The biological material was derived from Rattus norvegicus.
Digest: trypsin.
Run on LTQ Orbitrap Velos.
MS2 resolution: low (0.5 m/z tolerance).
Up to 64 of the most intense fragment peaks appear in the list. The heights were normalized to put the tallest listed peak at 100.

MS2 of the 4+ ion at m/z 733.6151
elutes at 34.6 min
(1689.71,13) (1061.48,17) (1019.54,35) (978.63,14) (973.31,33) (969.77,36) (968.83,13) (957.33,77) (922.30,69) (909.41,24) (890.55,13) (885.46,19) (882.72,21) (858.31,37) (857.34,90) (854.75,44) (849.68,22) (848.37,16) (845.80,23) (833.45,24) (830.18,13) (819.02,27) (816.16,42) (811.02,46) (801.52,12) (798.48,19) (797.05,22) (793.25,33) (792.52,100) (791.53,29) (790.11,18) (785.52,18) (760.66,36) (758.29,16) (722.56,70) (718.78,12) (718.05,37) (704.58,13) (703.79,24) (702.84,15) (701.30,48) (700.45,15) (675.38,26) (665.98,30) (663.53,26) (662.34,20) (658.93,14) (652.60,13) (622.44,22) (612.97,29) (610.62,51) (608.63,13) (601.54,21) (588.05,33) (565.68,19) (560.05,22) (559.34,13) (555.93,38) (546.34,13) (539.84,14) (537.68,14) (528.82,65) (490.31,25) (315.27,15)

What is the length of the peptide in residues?
25 residues in total.

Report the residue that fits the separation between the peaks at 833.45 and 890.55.
Spacing 57.10 -> glycine (G), residue mass 57.02.

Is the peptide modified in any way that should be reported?
Yes. Mods: oxidation on M14.

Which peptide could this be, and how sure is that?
{"KLNFNSEGEAEELM[Oxidation]VDNWRPAQPLK": "very strong, 99%"}

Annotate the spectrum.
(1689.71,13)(b15-H2O) (1061.48,17)(?) (1019.54,35)(b9) (978.63,14)(y8-NH3) (973.31,33)(?) (969.77,36)(?) (968.83,13)(b17++) (957.33,77)(y16++) (922.30,69)(?) (909.41,24)(?) (890.55,13)(b8) (885.46,19)(?) (882.72,21)(?) (858.31,37)(?) (857.34,90)(y14++) (854.75,44)(b15++) (849.68,22)(?) (848.37,16)(?) (845.80,23)(?) (833.45,24)(b7) (830.18,13)(?) (819.02,27)(?) (816.16,42)(?) (811.02,46)(?) (801.52,12)(?) (798.48,19)(?) (797.05,22)(?) (793.25,33)(?) (792.52,100)(y13++) (791.53,29)(y7-H2O) (790.11,18)(?) (785.52,18)(?) (760.66,36)(b19+++) (758.29,16)(?) (722.56,70)(b13-H2O++) (718.78,12)(?) (718.05,37)(?) (704.58,13)(?) (703.79,24)(?) (702.84,15)(?) (701.30,48)(?) (700.45,15)(y18+++) (675.38,26)(?) (665.98,30)(b12-H2O++) (663.53,26)(?) (662.34,20)(y11++) (658.93,14)(?) (652.60,13)(?) (622.44,22)(?) (612.97,29)(y10++) (610.62,51)(b11++) (608.63,13)(?) (601.54,21)(?) (588.05,33)(?) (565.68,19)(?) (560.05,22)(?) (559.34,13)(?) (555.93,38)(?) (546.34,13)(?) (539.84,14)(?) (537.68,14)(?) (528.82,65)(y13+++) (490.31,25)(?) (315.27,15)(?)

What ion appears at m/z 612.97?
m/z 612.97 is identified as y10++, representing the last 10 residues (DNWRPAQPLK), charge 2+.

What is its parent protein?
Carbonic anhydrase 2 (Ca2, P27139), residues 227 to 251.